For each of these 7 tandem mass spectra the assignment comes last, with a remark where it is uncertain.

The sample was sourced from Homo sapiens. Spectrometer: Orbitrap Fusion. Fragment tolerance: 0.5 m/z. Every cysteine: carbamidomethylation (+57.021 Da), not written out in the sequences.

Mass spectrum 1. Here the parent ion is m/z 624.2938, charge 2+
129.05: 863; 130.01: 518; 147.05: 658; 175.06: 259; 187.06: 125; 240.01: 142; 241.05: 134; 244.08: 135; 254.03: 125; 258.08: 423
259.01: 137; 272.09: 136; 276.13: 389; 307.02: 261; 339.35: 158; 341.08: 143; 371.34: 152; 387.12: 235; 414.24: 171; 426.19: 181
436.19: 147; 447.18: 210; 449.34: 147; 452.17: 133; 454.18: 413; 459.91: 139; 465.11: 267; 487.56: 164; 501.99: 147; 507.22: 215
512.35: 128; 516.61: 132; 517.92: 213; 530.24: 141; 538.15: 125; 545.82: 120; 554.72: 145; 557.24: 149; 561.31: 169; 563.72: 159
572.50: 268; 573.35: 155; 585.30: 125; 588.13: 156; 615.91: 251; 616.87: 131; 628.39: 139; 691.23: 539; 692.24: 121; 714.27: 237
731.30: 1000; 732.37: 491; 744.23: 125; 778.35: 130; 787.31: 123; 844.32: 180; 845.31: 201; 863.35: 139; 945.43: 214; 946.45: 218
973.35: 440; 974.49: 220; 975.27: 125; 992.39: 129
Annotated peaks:
- 175.06: y1
- 240.01: b2-H2O
- 258.08: b2
- 387.12: b3
- 557.24: y6-NH3
- 714.27: b6-NH3
- 731.30: b6
- 732.37: b6 iso1
- 845.31: b8
Potential peptides:
1. QEEMRGGGQ(deam)VR (99%)

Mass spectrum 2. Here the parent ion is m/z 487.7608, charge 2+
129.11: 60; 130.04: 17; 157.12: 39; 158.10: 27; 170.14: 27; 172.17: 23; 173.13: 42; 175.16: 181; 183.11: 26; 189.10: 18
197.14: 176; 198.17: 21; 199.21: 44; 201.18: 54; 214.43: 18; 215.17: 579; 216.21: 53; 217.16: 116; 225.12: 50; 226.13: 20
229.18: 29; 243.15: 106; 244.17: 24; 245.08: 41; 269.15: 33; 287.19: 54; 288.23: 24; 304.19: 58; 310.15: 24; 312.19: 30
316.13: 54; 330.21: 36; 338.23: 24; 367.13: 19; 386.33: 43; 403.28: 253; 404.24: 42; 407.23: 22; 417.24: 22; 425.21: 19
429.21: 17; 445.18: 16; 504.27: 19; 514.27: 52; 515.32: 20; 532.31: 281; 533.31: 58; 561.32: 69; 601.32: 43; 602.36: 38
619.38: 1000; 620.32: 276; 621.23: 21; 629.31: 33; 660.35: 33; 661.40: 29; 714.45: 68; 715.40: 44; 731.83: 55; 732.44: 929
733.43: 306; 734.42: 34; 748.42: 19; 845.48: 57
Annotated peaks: none
Potential peptides: no confident match

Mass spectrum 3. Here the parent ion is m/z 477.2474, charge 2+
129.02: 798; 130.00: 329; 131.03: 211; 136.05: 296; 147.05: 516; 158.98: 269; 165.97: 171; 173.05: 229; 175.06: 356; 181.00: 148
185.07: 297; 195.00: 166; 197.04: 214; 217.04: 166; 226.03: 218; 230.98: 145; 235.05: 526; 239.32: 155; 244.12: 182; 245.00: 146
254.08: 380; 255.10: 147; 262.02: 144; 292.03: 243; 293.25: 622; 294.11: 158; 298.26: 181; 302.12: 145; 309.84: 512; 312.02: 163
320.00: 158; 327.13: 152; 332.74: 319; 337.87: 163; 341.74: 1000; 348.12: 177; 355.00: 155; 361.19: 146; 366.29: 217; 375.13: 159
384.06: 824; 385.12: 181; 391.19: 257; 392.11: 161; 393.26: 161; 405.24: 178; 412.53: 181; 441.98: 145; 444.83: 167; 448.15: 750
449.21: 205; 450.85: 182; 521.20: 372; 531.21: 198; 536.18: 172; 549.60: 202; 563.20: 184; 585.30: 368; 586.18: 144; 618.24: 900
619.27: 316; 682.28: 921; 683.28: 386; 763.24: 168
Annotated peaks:
- 129.02: y1-H2O
- 147.05: y1
- 158.98: b2
- 244.12: a3
- 254.08: b3-H2O
- 293.25: y5(2+)
- 294.11: y2
- 341.74: y6(2+)
- 391.19: y3
- 448.15: y4
- 449.21: y4 iso1
- 563.20: b6
- 585.30: y5
- 586.18: y5 iso1
- 682.28: y6
- 683.28: y6 iso1
Potential peptides:
1. ASLPHGPM(ox)K (99%)

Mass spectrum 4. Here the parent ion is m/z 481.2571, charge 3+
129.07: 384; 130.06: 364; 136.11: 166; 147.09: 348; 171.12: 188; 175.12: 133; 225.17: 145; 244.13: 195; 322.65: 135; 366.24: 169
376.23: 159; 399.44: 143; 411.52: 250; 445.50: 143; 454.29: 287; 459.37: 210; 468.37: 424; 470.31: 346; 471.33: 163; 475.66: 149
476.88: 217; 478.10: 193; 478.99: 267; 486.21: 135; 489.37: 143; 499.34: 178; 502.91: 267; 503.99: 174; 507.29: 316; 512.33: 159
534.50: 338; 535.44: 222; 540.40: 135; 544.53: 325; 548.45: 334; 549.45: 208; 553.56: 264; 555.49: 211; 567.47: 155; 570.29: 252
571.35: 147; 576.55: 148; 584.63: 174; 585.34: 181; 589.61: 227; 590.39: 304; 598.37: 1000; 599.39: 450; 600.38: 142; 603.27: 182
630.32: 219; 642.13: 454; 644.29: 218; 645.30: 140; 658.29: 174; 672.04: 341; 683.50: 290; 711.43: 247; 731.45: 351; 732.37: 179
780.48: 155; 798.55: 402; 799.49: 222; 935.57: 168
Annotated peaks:
- 129.07: y1-H2O
- 147.09: y1
- 171.12: a2
- 322.65: y5(2+)
- 366.24: y6(2+)
- 459.37: b8-H2O(2+)
- 468.37: b8(2+)
- 470.31: b4
- 507.29: y4
- 544.53: y9(2+)
- 548.45: b9(2+)
- 598.37: b5
- 599.39: b5 iso1
- 644.29: y5
- 672.04: y11(2+)
- 711.43: b6
- 731.45: y6
- 732.37: y6 iso1
- 780.48: b7-H2O
- 798.55: b7
- 799.49: b7 iso1
- 935.57: b8
Potential peptides:
1. VVRDQISHCTVK (99%)

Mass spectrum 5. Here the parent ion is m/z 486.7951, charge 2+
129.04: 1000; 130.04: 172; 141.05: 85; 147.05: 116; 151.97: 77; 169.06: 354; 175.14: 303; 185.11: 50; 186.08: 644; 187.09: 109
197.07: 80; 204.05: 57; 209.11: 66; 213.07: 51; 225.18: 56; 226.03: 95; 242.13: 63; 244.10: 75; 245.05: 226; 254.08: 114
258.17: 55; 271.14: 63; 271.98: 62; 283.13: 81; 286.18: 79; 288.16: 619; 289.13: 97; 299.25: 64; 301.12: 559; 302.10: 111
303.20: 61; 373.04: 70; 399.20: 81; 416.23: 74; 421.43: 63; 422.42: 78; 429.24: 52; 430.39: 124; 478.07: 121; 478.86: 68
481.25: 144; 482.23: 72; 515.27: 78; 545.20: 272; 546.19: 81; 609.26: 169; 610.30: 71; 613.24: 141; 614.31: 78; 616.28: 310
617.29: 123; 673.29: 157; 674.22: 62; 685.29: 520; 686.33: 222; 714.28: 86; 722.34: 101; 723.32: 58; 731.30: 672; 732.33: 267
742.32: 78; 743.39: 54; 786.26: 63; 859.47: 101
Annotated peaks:
- 175.14: y1
- 225.18: b2-NH3
- 242.13: b2
- 258.17: y4(2+)
- 286.18: y2-NH3
- 399.20: y3-NH3
- 416.23: y3
- 430.39: y7(2+)
- 515.27: y4
- 616.28: y5
- 617.29: y5 iso1
- 714.28: y6-NH3
- 731.30: y6
- 732.33: y6 iso1
- 859.47: y7
Potential peptides:
1. IKDTVLQR (90%)

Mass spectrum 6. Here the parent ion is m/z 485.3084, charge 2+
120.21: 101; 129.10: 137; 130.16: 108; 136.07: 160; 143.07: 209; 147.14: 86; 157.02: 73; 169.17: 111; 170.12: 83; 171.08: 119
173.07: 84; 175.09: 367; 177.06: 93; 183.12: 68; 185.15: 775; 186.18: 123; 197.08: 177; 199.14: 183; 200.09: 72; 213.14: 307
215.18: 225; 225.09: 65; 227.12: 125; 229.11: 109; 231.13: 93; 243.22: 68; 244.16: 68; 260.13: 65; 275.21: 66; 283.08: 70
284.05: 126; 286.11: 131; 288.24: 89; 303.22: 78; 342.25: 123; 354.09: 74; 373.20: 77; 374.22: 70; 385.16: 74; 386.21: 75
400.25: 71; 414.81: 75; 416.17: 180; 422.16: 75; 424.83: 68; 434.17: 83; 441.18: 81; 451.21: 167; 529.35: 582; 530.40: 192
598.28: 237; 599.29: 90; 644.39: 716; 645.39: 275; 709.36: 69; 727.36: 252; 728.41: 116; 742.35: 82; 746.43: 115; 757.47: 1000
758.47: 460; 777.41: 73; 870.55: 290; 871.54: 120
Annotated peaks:
- 157.02: y1-H2O
- 175.09: y1
- 185.15: a2
- 213.14: b2
- 286.11: y2-NH3
- 303.22: y2
- 416.17: y3
- 441.18: b4
- 529.35: y4
- 530.40: y4 iso1
- 644.39: y5
- 645.39: y5 iso1
- 757.47: y6
- 758.47: y6 iso1
- 777.41: b7-H2O
- 870.55: y7
- 871.54: y7 iso1
Potential peptides:
1. VLIDLIQR (90%)

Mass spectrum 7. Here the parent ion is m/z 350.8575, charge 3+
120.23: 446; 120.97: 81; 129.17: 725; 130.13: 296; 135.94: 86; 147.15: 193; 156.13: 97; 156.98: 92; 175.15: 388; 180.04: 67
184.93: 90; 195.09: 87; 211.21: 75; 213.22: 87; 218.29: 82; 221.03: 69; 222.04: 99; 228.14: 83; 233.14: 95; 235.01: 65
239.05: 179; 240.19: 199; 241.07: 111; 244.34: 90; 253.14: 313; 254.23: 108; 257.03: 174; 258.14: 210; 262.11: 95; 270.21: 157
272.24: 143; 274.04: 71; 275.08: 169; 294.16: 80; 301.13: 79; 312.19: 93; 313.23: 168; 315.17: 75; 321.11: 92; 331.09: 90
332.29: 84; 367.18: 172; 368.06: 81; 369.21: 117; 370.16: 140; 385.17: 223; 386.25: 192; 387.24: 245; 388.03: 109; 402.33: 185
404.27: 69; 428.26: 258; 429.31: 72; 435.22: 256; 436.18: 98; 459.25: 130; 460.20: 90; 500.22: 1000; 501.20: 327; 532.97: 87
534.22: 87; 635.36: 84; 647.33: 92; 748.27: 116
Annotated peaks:
- 120.23: immonium F
- 175.15: y1
- 258.14: b2
- 369.21: b3-H2O
- 370.16: b3-NH3
- 387.24: b3
- 635.36: b5
- 748.27: b6
Potential peptides:
1. QQ(deam)EFTLKR (60%)
2. Q(deam)QEFTLKR (30%)
3. LRDDFEKK (5%)